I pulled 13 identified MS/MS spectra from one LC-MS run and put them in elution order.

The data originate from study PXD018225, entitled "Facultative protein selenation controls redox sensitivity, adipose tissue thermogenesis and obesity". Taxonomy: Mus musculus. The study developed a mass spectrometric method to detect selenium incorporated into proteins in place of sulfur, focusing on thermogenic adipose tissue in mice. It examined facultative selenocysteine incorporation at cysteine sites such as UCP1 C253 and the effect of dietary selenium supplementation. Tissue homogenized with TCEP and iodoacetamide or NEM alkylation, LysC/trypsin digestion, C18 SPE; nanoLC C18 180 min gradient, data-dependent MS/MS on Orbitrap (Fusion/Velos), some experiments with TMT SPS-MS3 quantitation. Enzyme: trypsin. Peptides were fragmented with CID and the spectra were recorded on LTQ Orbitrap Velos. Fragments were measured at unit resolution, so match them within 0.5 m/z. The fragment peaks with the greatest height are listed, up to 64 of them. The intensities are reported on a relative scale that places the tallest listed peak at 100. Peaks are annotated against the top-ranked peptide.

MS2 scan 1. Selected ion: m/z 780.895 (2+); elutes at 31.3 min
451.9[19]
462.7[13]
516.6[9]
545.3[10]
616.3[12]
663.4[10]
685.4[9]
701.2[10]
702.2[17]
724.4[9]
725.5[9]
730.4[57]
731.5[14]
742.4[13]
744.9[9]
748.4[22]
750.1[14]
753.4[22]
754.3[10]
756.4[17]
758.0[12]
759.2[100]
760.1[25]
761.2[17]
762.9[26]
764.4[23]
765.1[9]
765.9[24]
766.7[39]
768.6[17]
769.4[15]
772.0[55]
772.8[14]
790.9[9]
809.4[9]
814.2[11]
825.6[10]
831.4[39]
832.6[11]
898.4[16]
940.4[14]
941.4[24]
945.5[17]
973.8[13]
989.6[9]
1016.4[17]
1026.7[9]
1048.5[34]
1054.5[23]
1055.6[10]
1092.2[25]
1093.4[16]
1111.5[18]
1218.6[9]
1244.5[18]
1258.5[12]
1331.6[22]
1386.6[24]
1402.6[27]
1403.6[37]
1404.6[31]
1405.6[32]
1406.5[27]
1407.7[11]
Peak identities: y7 = 831.4; y8 +N = 945.5; y9 +A = 1016.4; y10 +C(+125.05) = 1244.5; b2 +(+229.16)-SC(+125.05) = 545.3; b3 +A = 616.3; b4 +N = 730.4; b6 +PN = 941.4; b7 +L = 1054.5; b8 +G = 1111.5; b9 +F = 1258.5; b10 +Q = 1386.6; b5-H2O = 809.4; p-H2O²⁺ = 772.0; b4 13C = 731.5; b7 13C = 1055.6
Rank 1: (+229.16)-SC(+125.05)ANPNLGFQR
Match confidence: high
Monoisotopic mass: 1559.7718 Da; Order taken from the database: P5-N6

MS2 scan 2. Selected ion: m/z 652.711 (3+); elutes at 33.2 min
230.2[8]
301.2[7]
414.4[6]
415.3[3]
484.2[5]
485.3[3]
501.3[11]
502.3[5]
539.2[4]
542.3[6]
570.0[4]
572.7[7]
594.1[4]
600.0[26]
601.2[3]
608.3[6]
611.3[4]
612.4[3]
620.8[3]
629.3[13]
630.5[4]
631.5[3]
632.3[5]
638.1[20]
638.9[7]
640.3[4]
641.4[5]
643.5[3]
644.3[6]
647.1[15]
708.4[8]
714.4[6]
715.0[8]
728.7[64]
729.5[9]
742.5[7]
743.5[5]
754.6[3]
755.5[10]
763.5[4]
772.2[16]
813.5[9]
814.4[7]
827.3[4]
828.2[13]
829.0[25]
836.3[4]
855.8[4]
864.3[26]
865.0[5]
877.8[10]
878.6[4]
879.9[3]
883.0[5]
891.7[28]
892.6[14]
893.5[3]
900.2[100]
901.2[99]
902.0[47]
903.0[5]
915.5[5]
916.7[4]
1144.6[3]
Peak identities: y4 = 501.3; y6 +GK(+229.16) = 915.5; y11²⁺ = 772.2; b1 +(+229.16)-A = 301.2; b2 +L = 414.4; b3 +Q = 542.3; b4 +S = 629.3; b5 +L = 742.5; b6 +A = 813.5; b9²⁺ +C(+125.05)GK(+229.16) = 728.7; b12²⁺ +PTQ = 891.7; b4-H2O = 611.3; p-H2O³⁺ = 647.1; b4 13C = 630.5
Rank 1: (+229.16)-ALQSLAC(+125.05)GK(+229.16)PTQR
Match confidence: high
Monoisotopic mass: 1955.1028 Da; Order taken from the database: G8-K9, P10-Q12

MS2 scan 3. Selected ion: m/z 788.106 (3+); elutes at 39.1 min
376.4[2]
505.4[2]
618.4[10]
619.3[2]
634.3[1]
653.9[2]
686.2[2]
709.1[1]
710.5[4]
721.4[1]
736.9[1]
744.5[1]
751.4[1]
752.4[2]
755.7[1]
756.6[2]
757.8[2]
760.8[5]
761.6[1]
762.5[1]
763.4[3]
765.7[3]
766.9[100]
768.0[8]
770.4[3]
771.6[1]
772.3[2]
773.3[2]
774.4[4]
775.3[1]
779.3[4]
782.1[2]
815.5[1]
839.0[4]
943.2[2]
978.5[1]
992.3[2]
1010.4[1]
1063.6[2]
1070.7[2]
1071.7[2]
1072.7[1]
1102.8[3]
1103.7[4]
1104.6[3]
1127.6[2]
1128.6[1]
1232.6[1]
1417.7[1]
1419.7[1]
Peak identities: y7 = 1127.6; b4 = 763.4; b6²⁺ +K(+229.16)D = 618.4; b7²⁺ +A = 653.9; b8²⁺ +L = 710.5; b9²⁺ +Q = 774.4; b10²⁺ +E = 839.0; b5-H2O = 1102.8; b5-NH3 = 1103.7; b5-NH3 13C = 1104.6; y7 13C = 1128.6
Rank 1: (+229.16)-LYQEK(+229.16)DALQEM(+15.99)YK(+229.16)
Match confidence: high
Monoisotopic mass: 2361.2859 Da; Order taken from the database: L1-E4, K5-D6, M11-K13

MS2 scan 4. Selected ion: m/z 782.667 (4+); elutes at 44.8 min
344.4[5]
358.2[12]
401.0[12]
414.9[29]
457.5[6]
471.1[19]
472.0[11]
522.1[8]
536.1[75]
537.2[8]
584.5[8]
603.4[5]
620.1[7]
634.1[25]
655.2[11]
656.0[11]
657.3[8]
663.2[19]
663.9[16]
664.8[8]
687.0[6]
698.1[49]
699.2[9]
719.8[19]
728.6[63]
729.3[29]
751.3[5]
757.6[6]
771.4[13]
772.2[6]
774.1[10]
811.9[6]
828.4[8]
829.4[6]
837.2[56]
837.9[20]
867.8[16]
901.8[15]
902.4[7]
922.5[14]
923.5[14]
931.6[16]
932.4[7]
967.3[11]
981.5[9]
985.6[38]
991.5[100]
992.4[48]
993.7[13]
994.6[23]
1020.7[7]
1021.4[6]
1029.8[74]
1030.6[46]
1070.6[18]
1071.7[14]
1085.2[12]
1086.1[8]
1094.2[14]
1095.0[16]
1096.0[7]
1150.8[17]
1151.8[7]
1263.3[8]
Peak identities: y12²⁺ = 663.9; y13²⁺ +E = 728.6; y15²⁺ +YD = 867.8; y16²⁺ +Q = 931.6; y18²⁺ +PV = 1029.8; y19²⁺ +E = 1094.2; b2²⁺ +(+229.16)-K(+229.16)Q = 358.2; b3 +L = 828.4; b3²⁺ = 414.9; b5 +IE = 1070.6; b5²⁺ = 536.1; b6²⁺ +P = 584.5; b7²⁺ +V = 634.1; b8²⁺ +Q = 698.1; b10²⁺ +YD = 837.2; b11²⁺ +E = 901.8; b15²⁺ = 1095.0; y18-H2O²⁺ = 1020.7; y19-H2O²⁺ = 1085.2; y8-NH3 or y16-H2O²⁺ = 922.5; y20²⁺ or b6-NH3 = 1150.8; b5 13C = 1071.7
Rank 1: (+229.16)-K(+229.16)QLIEPVQYDEQGMAFSTSEGRR
Match confidence: high
Monoisotopic mass: 3126.6174 Da; Order taken from the database: K1-Q2, Y9-D10, Q12-A15, F16-R23

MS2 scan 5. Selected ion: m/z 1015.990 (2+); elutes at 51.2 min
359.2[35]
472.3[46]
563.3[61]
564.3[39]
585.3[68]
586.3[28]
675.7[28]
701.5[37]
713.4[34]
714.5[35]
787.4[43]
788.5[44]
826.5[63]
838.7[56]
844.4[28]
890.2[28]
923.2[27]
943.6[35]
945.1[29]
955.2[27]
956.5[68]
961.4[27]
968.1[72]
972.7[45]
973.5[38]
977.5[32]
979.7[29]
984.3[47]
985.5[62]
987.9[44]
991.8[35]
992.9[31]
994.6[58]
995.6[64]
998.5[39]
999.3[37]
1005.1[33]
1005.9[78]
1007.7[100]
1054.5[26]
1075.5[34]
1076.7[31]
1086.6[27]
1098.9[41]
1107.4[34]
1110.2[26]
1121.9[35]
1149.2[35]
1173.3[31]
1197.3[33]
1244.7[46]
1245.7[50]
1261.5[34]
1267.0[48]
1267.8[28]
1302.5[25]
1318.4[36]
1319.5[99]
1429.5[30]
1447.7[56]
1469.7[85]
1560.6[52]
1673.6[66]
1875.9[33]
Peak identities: y4 = 563.3; y8 = 1075.5; y10 +GE = 1261.5; y11 +G = 1318.4; b1 +(+229.16)-E = 359.2; b2 +L = 472.3; b3 +I = 585.3; b4 +Q = 713.4; b7 +GGE = 956.5; b3 13C = 586.3
Rank 1: (+229.16)-ELIQGGEYFSDEQMR
Match confidence: high
Monoisotopic mass: 2029.9618 Da; Order taken from the database: G6-E7, Y8-D11, E12-R15

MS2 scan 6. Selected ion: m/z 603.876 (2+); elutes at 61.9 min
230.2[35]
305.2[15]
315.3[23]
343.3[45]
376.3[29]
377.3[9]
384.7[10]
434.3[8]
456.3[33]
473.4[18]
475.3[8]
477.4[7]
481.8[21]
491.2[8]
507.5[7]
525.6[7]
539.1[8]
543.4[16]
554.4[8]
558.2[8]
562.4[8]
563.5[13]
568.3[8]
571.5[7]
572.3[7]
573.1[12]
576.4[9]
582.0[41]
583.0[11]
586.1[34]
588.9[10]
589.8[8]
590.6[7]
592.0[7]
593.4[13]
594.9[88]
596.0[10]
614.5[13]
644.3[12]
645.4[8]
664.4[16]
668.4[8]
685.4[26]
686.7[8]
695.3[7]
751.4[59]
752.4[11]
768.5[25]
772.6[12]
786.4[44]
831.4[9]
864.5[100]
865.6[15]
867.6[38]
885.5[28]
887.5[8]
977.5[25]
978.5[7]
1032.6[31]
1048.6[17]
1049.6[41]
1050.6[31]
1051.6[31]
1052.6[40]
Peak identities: y5 = 593.4; y6 +A = 664.4; y7 +S = 751.4; y7²⁺ = 376.3; y8 +L = 864.5; b1 +(+229.16)-L = 343.3; b2 +L = 456.3; b3 +S = 543.4; b4 +A = 614.5; b5 +A = 685.4; b6 +T = 786.4; b7 +V = 885.5; b8 +F = 1032.6; y2-NH3 = 305.2; b6-H2O = 768.5; b7-H2O = 867.6; a1 = 315.3; p-H2O²⁺ = 594.9; y7 13C = 752.4; y8 13C = 865.6
Rank 1: (+229.16)-LLSAATVFR
Match confidence: high
Monoisotopic mass: 1205.7335 Da; Order taken from the database: none

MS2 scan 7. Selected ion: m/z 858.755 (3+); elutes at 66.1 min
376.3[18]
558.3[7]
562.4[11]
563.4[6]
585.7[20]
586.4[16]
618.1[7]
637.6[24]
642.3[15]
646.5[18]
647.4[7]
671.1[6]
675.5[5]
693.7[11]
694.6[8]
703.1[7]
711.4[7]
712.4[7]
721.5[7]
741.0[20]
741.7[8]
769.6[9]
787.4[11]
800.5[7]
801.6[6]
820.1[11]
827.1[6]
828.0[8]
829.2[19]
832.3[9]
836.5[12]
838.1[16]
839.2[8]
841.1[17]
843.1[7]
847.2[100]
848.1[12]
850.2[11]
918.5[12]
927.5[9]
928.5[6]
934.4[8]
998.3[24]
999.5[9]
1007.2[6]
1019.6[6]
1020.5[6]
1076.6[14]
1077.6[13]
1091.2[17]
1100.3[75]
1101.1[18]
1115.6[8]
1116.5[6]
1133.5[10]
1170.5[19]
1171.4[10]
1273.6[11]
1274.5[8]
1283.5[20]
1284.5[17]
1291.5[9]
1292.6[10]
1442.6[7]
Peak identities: y1 +K(+229.16) = 376.3; y2 +W = 562.4; y4 +C(+125.05)Q = 918.5; y5 +T = 1019.6; y6 +G = 1076.6; y7 +G = 1133.5; y8²⁺ +T = 618.1; y9 +G = 1291.5; y9²⁺ = 646.5; y10²⁺ +I = 703.1; b4 = 711.4; b6 +SE = 927.5; b8 +NE = 1170.5; b9 +I = 1283.5; b9²⁺ = 642.3; b10²⁺ +G = 671.1; b11²⁺ +T = 721.5; b14²⁺ +GGT = 829.2; b16²⁺ +C(+125.05)Q = 1007.2; b17²⁺ +W = 1100.3; y7-H2O = 1115.6; b11-H2O²⁺ = 712.4; b12-H2O²⁺ = 741.0; b13-H2O²⁺ = 769.6; b14-H2O²⁺ = 820.1; b17-H2O²⁺ = 1091.2; b6 13C = 928.5; b8 13C = 1171.4; b9 13C = 1284.5
Rank 1: (+229.16)-GPC(+125.05)VSENEIGTGGTC(+125.05)QWK(+229.16)
Match confidence: high
Monoisotopic mass: 2573.2296 Da; Order taken from the database: G1-V4, S5-E6, N7-E8, C15-Q16

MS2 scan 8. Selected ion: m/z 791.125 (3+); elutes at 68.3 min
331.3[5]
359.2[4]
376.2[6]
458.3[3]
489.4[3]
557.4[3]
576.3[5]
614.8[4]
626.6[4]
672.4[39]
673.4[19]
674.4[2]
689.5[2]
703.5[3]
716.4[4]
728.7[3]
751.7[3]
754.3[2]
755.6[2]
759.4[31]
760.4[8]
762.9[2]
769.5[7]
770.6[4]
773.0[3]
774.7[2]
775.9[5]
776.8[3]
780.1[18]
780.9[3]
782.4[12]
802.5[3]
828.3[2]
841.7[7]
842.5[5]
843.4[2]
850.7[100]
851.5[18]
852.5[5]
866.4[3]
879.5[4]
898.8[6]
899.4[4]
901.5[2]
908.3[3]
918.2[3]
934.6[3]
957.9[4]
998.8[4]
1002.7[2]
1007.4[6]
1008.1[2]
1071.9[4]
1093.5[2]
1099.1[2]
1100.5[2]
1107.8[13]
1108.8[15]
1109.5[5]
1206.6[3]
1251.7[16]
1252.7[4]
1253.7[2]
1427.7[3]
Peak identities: y1 +K(+229.16) = 376.2; y3 +AE = 576.3; y4 +L = 689.5; y5 +L = 802.5; y10²⁺ = 850.7; b1 +(+229.16)-E = 359.2; b2 +V = 458.3; b3 +V = 557.4; b4 +D = 672.4; b5 +P = 769.5; a1 = 331.3; b4 13C = 673.4; b5 13C = 770.6
Rank 1: (+229.16)-EVVDPTK(+229.16)C(+125.05)NLLAEK(+229.16)
Match confidence: high
Monoisotopic mass: 2370.3437 Da; Order taken from the database: T6-N9, A12-E13

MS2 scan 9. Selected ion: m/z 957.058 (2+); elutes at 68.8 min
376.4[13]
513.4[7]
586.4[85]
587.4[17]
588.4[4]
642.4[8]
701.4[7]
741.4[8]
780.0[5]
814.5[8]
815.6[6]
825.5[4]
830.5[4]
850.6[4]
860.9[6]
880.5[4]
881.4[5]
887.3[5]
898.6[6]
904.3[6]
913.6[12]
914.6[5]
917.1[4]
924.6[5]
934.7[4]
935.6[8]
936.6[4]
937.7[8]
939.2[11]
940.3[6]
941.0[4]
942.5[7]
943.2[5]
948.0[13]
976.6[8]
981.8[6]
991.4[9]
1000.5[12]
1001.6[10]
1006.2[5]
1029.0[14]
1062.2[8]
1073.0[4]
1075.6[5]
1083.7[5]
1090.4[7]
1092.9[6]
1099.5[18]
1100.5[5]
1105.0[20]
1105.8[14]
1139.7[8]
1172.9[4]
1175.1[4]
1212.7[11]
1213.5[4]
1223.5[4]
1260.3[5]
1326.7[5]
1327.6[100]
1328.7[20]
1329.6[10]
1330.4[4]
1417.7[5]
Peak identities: y1 +K(+229.16) = 376.4; y3 +PL = 586.4; y4 +D = 701.4; y5 +L = 814.5; y6 +V = 913.6; y8 +GI = 1083.7; y10 +EN = 1326.7; b5 = 830.5; b6 +G = 887.3; b7 +I = 1000.5; b8 +V = 1099.5; b9 +L = 1212.7; b10 +D = 1327.6; p-H2O²⁺ = 948.0; y6 13C = 914.6; b8 13C = 1100.5; b9 13C = 1213.5; b10 13C = 1328.7
Rank 1: (+229.16)-EVEENGIVLDPLK(+229.16)
Match confidence: high
Monoisotopic mass: 1912.0923 Da; Order taken from the database: E1-E3, E4-N5, P11-L12

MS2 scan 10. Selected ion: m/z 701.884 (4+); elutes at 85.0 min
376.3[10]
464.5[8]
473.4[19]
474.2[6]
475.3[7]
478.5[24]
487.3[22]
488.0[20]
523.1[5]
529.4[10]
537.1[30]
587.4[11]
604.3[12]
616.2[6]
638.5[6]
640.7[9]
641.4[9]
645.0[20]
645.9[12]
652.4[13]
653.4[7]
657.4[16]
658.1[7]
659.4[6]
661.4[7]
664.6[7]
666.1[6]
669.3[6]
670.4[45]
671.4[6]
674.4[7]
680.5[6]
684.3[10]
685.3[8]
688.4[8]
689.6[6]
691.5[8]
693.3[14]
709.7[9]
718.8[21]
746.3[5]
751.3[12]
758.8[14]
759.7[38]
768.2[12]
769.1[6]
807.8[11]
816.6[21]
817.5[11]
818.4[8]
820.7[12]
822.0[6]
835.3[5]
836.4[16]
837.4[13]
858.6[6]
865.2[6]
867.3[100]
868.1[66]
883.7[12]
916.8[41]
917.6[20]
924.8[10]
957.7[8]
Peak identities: y4 = 529.4; y10²⁺ = 709.7; y11²⁺ +V = 758.8; y12²⁺ +D = 816.6; y14²⁺ +VT = 916.8; b3 +(+229.16)-FQF = 652.4; b5 +PS = 836.4; b8²⁺ +HVT = 587.4; b9²⁺ +D = 645.0; b2-H2O or b6²⁺ = 487.3; b7²⁺ or y7²⁺ = 537.1; y13²⁺ or b13²⁺ = 867.3; b3 13C = 653.4
Rank 1: (+229.16)-FQFPSHVTDVSEEAK(+229.16)DLIQR
Match confidence: high
Monoisotopic mass: 2803.4910 Da; Order taken from the database: F1-F3, P4-S5, V7-T8, S11-D16, L17-R20

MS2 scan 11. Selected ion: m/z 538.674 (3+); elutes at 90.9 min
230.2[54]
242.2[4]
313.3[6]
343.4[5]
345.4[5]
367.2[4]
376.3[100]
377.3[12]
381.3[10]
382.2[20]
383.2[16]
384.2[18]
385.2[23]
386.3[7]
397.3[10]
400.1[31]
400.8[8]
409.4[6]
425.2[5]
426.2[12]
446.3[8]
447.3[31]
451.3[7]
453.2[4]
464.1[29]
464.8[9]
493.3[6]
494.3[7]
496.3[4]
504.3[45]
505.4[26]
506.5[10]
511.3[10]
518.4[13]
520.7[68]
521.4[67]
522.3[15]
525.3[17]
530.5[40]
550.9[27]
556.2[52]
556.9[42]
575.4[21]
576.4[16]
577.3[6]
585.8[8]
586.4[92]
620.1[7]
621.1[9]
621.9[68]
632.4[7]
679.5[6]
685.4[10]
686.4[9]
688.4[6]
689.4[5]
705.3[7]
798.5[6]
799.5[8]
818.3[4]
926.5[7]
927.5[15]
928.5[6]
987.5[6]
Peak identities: y1 +K(+229.16) = 376.3; y2 +Q = 504.3; y3 +A = 575.4; y4 +L = 688.4; y8²⁺ = 585.8; b4 = 685.4; b5 +L = 798.5; b5²⁺ = 400.1; b6 +Q = 926.5; b6²⁺ = 464.1; b7²⁺ +L = 520.7; b8²⁺ +A = 556.2; b9²⁺ +Q = 620.1; b2-H2O = 426.2; b7-H2O²⁺ = 511.3; y1 13C = 377.3
Rank 1: (+229.16)-VDQLLQLAQK(+229.16)
Match confidence: high
Monoisotopic mass: 1612.9918 Da; Order taken from the database: V1-D2, Q3-L4

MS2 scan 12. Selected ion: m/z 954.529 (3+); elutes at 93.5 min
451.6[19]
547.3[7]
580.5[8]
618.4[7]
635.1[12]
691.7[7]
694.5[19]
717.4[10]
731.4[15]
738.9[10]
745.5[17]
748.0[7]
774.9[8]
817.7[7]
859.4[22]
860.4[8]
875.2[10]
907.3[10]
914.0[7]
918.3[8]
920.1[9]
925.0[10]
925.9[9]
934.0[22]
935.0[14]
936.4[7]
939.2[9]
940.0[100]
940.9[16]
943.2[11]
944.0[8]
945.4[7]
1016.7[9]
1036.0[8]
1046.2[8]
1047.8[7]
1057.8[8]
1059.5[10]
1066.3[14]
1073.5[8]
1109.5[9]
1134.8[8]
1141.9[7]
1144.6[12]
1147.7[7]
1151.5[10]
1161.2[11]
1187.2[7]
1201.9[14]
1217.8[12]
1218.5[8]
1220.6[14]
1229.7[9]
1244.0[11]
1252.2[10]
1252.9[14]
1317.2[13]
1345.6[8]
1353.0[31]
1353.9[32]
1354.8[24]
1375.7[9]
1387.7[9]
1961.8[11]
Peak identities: y5 = 745.5; y6²⁺ +R = 451.6; y7 +D = 1016.7; y10 +FVI = 1375.7; y16²⁺ = 1066.3; y18²⁺ +GI = 1151.5; y19²⁺ +T = 1201.9; y20²⁺ +T = 1252.2; b4 = 618.4; b5 +I = 731.4; b8 +QVW = 1144.6; b10 +NE = 1387.7; b10²⁺ = 694.5; b12²⁺ +VF = 817.7; b16²⁺ = 1059.5; b20²⁺ = 1244.0; b6 or y13²⁺ = 859.4
Rank 1: (+229.16)-ETTGIQVWNEVFVIDRPNGTK(+229.16)
Match confidence: high
Monoisotopic mass: 2860.5489 Da; Order taken from the database: Q6-W8, N9-E10, V13-I14, P17-T20

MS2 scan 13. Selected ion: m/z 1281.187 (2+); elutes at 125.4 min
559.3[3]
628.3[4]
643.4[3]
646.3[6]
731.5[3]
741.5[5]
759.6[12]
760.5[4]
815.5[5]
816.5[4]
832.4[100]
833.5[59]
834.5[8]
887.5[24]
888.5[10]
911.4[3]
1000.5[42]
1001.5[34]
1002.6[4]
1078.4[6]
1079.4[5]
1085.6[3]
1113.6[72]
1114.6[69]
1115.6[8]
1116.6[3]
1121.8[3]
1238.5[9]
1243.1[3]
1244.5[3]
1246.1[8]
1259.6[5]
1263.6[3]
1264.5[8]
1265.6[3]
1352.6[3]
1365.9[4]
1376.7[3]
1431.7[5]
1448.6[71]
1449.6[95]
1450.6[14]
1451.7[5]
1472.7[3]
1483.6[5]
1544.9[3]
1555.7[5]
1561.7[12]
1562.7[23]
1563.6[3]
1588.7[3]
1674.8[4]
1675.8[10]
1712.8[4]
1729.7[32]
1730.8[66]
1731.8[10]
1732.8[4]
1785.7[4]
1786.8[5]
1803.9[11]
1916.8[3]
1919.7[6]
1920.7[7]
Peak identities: y7 = 832.4; y9 +MD = 1078.4; y11 +GE = 1264.5; y13 +PS = 1448.6; y14 +L = 1561.7; y15 +L = 1674.8; b3 +(+229.16)-DLT = 559.3; b4 +S = 646.3; b5 +I = 759.6; b6 +Q = 887.5; b7 +L = 1000.5; b8 +L = 1113.6; b12 = 1483.6; b14 +MD = 1729.7; y16-NH3 = 1785.7; b4-H2O = 628.3; b14-NH3 = 1712.8; a5 = 731.5; a8 = 1085.6; b5 13C = 760.5; y7 13C = 833.5; b6 13C = 888.5; b7 13C = 1001.5; y9 13C = 1079.4; y11 13C = 1265.6
Rank 1: (+229.16)-DLTSIQLLPSGEMDPNFISVR
Match confidence: fairly high
Monoisotopic mass: 2560.3410 Da; Order taken from the database: D1-T3, P9-S10, G11-E12, M13-D14, P15-R21